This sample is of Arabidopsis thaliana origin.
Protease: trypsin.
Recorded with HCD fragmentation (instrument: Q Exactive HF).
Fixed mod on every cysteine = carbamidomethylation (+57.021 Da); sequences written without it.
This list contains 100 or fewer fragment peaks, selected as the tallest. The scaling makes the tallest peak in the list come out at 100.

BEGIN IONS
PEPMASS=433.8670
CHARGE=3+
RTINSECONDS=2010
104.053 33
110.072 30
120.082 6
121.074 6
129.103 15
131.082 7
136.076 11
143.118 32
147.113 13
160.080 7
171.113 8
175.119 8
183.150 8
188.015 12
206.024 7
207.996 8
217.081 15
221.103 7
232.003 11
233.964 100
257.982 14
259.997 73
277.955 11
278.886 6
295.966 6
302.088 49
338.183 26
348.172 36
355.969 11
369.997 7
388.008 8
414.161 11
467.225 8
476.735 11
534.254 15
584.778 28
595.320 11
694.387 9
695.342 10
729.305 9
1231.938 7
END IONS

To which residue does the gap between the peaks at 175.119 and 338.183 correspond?
The match is tyrosine (Y): gap 163.064, residue mass 163.063.

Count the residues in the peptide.
10 amino acid residues.

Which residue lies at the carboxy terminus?
Arginine [R].

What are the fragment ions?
[(104.05, "Imm-M"), (136.08, "Imm-Y"), (175.12, "y1"), (338.18, "y2"), (467.23, "y3"), (476.74, "y7^2+"), (534.25, "y8^2+"), (584.78, "y9^2+"), (595.32, "y4"), (694.39, "y5")]

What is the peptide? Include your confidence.
MTDEEVKEYR (0.99)

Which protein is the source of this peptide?
PHD-type domain-containing protein (At2g27980, A0A654EWX3), residues 1030 to 1039 (shared; other genes: 3).

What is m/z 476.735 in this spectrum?
The peak at m/z 476.735 is the ion y7^2+, which here means the last 7 residues (EEVKEYR), charge 2+.